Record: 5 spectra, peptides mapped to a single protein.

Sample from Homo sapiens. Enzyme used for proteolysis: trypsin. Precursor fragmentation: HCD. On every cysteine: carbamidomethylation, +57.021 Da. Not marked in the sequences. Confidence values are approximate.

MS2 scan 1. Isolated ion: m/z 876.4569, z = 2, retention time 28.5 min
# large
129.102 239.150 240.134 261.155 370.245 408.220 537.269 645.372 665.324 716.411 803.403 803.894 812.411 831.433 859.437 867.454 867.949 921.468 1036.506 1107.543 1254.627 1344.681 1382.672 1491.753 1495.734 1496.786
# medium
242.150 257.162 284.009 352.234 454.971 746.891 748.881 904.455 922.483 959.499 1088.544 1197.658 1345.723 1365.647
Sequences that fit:
- KQIQFADQKQEFNK | 99%
Peak annotations: 867.949 [prec-NH3 2+], 1495.734 [y12], 803.894 [y13-NH3 2+], 831.433 [b7], 867.454 [prec-H2O 2+], 408.220 [y3], 1254.627 [y10], 812.411 [y13 2+], 129.102 [y1-H2O], 921.468 [y7], 1107.543 [y9], 803.403 [b13 2+], 240.134 [b2-NH3], 261.155 [y2], 370.245 [b3], 1382.672 [y11], 537.269 [y4], 716.411 [b6], 665.324 [y5], 645.372 [b5], 1036.506 [y8], 239.150 [b2-H2O], 1491.753 [b12], 1344.681 [b11], 242.150 [internal QI], 1365.647 [y11-NH3], 257.162 [b2], 959.499 [b8], 1197.658 [b10-H2O], 904.455 [y7-NH3], 352.234 [b3-H2O]

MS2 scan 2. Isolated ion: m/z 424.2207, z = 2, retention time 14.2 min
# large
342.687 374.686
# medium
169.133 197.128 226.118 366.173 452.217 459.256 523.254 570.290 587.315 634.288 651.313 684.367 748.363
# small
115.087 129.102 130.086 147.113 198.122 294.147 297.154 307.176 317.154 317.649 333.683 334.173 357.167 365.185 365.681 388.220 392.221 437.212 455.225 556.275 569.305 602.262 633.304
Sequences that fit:
- VPQASAM[Oxidation]K | 99%
Peak annotations: 374.686 [y7 2+], 342.687 [y7-CH4SO 2+], 523.254 [y5], 651.313 [y6], 226.118 [internal PQ], 748.363 [y7], 366.173 [y7-NH3 2+], 634.288 [y6-NH3], 169.133 [a2], 459.256 [y5-CH4SO], 684.367 [y7-CH4SO], 197.128 [b2], 587.315 [y6-CH4SO], 452.217 [y4], 129.102 [y1-H2O], 317.154 [y6-H2O 2+], 147.113 [y1], 297.154 [internal PQA], 633.304 [y6-H2O], 392.221 [prec-CH4SO 2+], 294.147 [y2], 198.122 [internal PQ-CO], 388.220 [y4-CH4SO], 365.185 [y3], 317.649 [y6-NH3 2+], 365.681 [y7-H2O 2+], 455.225 [internal PQASA], 130.086 [y1-NH3], 602.262 [internal PQASAM[Oxidation]], 307.176 [b3-H2O]

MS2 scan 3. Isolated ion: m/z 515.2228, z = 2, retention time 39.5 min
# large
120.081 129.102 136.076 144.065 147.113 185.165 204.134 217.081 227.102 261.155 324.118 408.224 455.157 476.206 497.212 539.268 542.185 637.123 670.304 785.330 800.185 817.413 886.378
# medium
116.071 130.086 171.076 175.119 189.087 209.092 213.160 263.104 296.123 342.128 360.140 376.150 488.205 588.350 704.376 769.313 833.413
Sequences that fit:
- [Acetyl]-TTDMMFGGK | 99%
Peak annotations: 670.304 [y6], 408.224 [y4], 261.155 [y3], 539.268 [y5], 120.081 [immonium F], 785.330 [y7], 217.081 [internal TD], 129.102 [y1-H2O], 204.134 [y2], 886.378 [y8], 227.102 [b2-H2O], 144.065 [b1], 147.113 [y1], 360.140 [b3], 189.087 [internal TD-CO], 342.128 [b3-H2O], 130.086 [y1-NH3], 116.071 [a1]

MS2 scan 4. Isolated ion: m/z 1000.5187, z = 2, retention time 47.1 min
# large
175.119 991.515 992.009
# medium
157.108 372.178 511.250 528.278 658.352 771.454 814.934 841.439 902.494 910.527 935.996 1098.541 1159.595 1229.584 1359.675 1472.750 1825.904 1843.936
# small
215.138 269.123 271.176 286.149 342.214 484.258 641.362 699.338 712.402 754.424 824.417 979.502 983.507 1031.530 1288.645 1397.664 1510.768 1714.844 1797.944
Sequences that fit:
- REIEIAEQEMPALMALR | 99%
Peak annotations: 992.009 [prec-NH3 2+], 991.515 [prec-H2O 2+], 175.119 [y1], 902.494 [y8], 1098.541 [b9], 841.439 [b7], 1159.595 [y10], 1229.584 [b10], 528.278 [b4], 1472.750 [y13], 1825.904 [b16], 1359.675 [y12], 771.454 [y7], 1843.936 [y16], 372.178 [internal EIE], 511.250 [b4-NH3], 157.108 [y1-H2O], 1510.768 [b13], 1288.645 [y11], 1397.664 [b12], 712.402 [b6], 754.424 [y7-NH3], 286.149 [b2], 699.338 [b12 2+], 641.362 [b5], 484.258 [internal PALMA], 271.176 [y2-NH3], 824.417 [b7-NH3], 342.214 [y3-NH3], 1031.530 [y9], 269.123 [b2-NH3]

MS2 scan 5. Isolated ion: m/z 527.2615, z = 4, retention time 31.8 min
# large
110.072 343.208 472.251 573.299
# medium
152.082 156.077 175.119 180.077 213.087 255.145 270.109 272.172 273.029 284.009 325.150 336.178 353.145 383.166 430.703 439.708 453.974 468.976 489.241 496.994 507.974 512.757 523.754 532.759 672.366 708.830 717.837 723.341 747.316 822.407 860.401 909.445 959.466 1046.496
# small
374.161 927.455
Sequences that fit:
- [Acetyl]-HRDGGEALVSPDGTVTEAPR | 99%
Peak annotations: 573.299 [y5], 343.208 [y3], 472.251 [y4], 110.072 [immonium H], 672.366 [y6], 336.178 [b2], 255.145 [y2-NH3], 180.077 [b1], 213.087 [internal PD], 523.754 [b10-H2O 2+], 430.703 [b8-H2O 2+], 532.759 [b10 2+], 152.082 [a1], 439.708 [b8 2+], 860.401 [b8-H2O], 959.466 [b9-H2O], 175.119 [y1], 272.172 [y2], 489.241 [b9 2+], 512.757 [y10-H2O 2+], 747.316 [b7-H2O], 717.837 [b14 2+], 708.830 [b14-H2O 2+], 270.109 [internal PDG], 1046.496 [b10-H2O], 383.166 [b7 2+], 927.455 [y9-H2O], 374.161 [b7-H2O 2+]

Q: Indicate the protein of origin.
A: Adenosylhomocysteinase 3 (AHCYL2, Q96HN2).

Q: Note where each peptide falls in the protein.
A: VPQASAMK (80-87), HRDGGEALVSPDGTVTEAPR (98-117), KQIQFADQKQEFNK (121-134), REIEIAEQEMPALMALR (199-215), TTDMMFGGK (385-393).

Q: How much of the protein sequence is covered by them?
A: In residues: 68 of 611, or 11%.